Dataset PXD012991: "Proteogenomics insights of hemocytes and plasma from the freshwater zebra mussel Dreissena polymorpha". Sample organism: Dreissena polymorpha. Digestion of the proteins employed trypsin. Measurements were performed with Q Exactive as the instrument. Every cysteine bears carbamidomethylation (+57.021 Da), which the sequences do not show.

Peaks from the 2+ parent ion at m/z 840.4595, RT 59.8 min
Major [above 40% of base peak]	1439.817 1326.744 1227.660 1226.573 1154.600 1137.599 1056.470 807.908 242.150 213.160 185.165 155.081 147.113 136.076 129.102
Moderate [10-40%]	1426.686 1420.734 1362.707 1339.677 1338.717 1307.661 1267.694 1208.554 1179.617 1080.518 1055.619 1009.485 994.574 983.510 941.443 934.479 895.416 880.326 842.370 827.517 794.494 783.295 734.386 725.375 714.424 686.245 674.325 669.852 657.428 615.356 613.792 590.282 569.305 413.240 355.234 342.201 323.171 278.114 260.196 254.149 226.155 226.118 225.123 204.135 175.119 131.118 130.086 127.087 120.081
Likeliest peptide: LVEALCAEHGINLIK (confidence 0.99)
Mods: only the fixed ones | Formula: C74H126N20O22S | Theoretical neutral mass: 1678.9076 Da | Precursor mass error: -1.9 ppm | Intensity explained: 31% | Protein's organism: Dreissena polymorpha | Precursor neutral mass: 1678.904 Da | Stretches of unproven order: L1-V2, A7-E8, I11-N12
Explained peaks:
129.102 y1-H2O
130.086 y1-NH3
147.113 y1
185.165 a2
213.160 b2
260.196 y2
342.201 b3
413.240 b4
657.428 y6
669.852 y12 2+
725.375 y13-H2O 2+
734.386 y13 2+
794.494 y7
994.574 y9
1080.518 b10
1154.600 y10
1267.694 y11
1307.661 b12
1338.717 y12
1420.734 b13
Apparently also in the isolation window: IQIVGDDLLVTNPKR (2+), giving y1 175.119, b2 242.150, b3 355.234, y5 615.356, y6 714.424, y9 1055.619, y12 1326.744, y13 1439.817